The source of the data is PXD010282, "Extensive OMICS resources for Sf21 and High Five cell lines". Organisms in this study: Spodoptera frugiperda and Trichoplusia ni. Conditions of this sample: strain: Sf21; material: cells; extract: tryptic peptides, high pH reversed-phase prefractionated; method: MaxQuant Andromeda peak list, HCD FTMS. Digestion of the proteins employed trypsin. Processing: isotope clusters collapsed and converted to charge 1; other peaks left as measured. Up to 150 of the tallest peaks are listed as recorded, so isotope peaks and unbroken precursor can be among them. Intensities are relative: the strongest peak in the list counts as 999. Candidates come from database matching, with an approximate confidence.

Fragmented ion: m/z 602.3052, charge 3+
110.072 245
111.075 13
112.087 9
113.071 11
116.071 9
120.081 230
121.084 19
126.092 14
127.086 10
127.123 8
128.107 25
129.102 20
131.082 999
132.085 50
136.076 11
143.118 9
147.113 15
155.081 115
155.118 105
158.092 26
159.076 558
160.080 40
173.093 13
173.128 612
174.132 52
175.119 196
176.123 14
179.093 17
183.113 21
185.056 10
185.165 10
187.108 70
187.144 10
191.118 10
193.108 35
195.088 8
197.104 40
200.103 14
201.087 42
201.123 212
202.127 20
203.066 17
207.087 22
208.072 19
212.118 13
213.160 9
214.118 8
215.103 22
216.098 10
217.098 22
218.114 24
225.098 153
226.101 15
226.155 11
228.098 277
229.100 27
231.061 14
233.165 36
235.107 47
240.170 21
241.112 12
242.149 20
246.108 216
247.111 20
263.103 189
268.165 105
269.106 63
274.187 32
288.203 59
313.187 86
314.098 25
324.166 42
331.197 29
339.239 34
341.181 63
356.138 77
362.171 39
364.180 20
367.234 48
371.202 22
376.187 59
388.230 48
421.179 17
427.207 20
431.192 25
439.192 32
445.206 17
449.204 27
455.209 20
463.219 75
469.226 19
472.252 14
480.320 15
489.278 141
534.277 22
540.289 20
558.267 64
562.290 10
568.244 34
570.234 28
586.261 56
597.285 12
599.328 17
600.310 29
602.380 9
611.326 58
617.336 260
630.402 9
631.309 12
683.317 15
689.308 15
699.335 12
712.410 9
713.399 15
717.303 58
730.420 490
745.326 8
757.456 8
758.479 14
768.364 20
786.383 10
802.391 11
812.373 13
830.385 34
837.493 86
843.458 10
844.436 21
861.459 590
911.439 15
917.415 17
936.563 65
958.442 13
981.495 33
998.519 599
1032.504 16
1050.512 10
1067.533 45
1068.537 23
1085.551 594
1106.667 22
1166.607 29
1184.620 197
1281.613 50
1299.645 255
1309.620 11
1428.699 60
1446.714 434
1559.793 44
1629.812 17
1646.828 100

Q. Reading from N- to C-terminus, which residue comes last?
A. R = arginine.

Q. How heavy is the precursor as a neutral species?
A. A neutral mass of 1803.894 Da follows from (m/z − 1.00728) × 3.

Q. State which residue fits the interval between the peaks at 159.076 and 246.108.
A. The gap is 87.032, which matches serine (S), residue mass 87.032.

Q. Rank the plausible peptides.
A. SASIFDVSHMLQTNVR - high

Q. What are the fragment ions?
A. y1 at 175.119, y2 at 274.187, y3 at 388.230, y4 at 489.278, y5 at 617.336, y6 at 730.420, y7 at 861.459, y8 at 998.519, y9 at 1085.551, y10 at 1184.620, y11 at 1299.645, y12 at 1446.714, y13 at 1559.793, y14 at 1646.828, b2 at 159.076, b3 at 246.108, y1-NH3 at 158.092, y3-NH3 at 371.202, y4-NH3 at 472.252, y5-H2O at 599.328, y5-NH3 at 600.310, y6-H2O at 712.410, y6-NH3 at 713.399, y7-H2O at 843.458, y7-NH3 at 844.436, y8-NH3 at 981.495, y9-H2O at 1067.533, y9-H2O²⁺ at 534.277, y10-H2O at 1166.607, y12-H2O at 1428.699, y14-NH3 at 1629.812, b3-H2O at 228.098, b4-H2O at 341.181, a2 at 131.082, a3 at 218.114, int. SI-CO at 173.128, int. SI-H2O at 183.113, int. VS at 187.108, int. SH-CO at 197.104, int. SI at 201.123, int. SH-H2O at 207.087, int. NV at 214.118, int. DV at 215.103, int. TN at 216.098, int. SH at 225.098, int. FD-CO at 235.107, int. HM-CO at 241.112, int. LQ at 242.149, int. FD at 263.103, int. HM at 269.106, int. VSH at 324.166, int. SHM at 356.138, int. FDV at 362.171, int. IFD at 376.187, int. DVSH at 439.192, int. FDVS at 449.204, int. VSHM at 455.209, int. SIFD at 463.219, int. SHML at 469.226, Imm-H at 110.072, Imm-R-NH3 at 112.087, Imm-F at 120.081, Imm-H iso1 at 111.075, Imm-F iso1 at 121.084, a2 iso1 at 132.085, b2 iso1 at 160.080, int. SI-CO iso1 at 174.132, y1 iso1 at 176.123, int. SI iso1 at 202.127, int. SH iso1 at 226.101, b3-H2O iso1 at 229.100, b3 iso1 at 247.111, y9-H2O iso1 at 1068.537